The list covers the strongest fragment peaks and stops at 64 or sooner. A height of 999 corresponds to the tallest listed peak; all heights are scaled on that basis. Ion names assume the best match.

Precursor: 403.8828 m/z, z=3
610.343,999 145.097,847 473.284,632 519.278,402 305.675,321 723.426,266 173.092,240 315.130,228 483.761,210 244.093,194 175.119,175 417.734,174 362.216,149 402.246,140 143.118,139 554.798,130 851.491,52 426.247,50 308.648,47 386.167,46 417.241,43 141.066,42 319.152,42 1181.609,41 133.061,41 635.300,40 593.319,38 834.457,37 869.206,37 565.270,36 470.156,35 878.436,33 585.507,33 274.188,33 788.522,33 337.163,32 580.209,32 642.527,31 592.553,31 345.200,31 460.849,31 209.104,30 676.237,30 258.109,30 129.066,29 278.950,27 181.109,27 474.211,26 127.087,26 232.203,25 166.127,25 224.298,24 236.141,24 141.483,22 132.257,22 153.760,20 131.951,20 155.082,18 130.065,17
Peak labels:
175.119  y1
274.188  y2
402.246  y3
473.284  y4
610.343  y5
305.675  y5^2+
723.426  y6
362.216  y6^2+
851.491  y7
426.247  y7^2+
483.761  y8^2+
519.278  y9^2+
554.798  y10^2+
173.092  b2
593.319  y5-17
834.457  y7-17
417.734  y7-17^2+
155.082  b2-18
145.097  a2
181.109  internal-HA-28
209.104  internal-HA
244.093  internal-DQ
258.109  internal-AAD
315.130  internal-ADQ
337.163  internal-HAQ
386.167  internal-AADQ
Assignment: TAADQLHAQVR [0.99]
Formula: C50H84N18O17
Share of listed intensity explained: 83%
Bond coverage: 10 of 10
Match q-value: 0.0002
Protein match: Uncharacterized protein (THSYN_03460, A0A2K8U3F3)
Protein positions: 66-76
Organism: Candidatus Thiodictyon
Measured neutral mass: 1208.627 Da

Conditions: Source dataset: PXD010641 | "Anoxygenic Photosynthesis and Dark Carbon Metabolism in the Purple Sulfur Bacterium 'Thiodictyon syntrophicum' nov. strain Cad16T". Sample: Candidatus Thiodictyon syntrophicum str. Cad16. Cell pellets lysed in sodium deoxycholate, sonicated, digested with iST kit; nanoLC C18 column, Q Exactive DDA, label-free quantification with MaxQuant. Sample details: strain: Cad16T; genome: GCA_002813775.1; material: cells from in situ dialysis bag culture; medium: autotrophic Pfennig's medium II; setting: Lake Cadagno chemocline, in situ. The protease here was trypsin. These are HCD spectra acquired on Q Exactive.